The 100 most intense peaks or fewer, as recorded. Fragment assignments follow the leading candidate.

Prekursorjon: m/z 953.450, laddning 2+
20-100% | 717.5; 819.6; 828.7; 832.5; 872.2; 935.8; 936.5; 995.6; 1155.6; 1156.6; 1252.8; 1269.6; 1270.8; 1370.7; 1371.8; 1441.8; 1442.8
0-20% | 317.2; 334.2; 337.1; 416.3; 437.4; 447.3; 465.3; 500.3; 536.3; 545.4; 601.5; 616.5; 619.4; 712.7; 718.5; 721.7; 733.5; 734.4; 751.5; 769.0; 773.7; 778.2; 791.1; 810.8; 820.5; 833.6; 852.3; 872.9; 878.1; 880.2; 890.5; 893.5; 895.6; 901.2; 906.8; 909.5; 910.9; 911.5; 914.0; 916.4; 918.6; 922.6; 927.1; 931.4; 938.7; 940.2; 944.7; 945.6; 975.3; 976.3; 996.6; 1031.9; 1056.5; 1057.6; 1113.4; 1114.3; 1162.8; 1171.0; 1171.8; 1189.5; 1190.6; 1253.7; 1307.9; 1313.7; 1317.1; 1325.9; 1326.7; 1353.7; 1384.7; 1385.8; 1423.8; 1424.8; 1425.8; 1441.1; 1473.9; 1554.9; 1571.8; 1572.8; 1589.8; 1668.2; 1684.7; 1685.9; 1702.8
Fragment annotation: -
Best hit: unidentified
Precursor neutral mass: 1904.885 Da

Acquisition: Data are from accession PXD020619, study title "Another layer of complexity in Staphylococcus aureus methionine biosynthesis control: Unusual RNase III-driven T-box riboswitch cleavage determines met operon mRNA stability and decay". The sample originates from Staphylococcus aureus subsp. aureus str. Newman. The protease used was trypsin. Fragmentation used: CID. The fragment scans are low resolution (about ±0.5 m/z).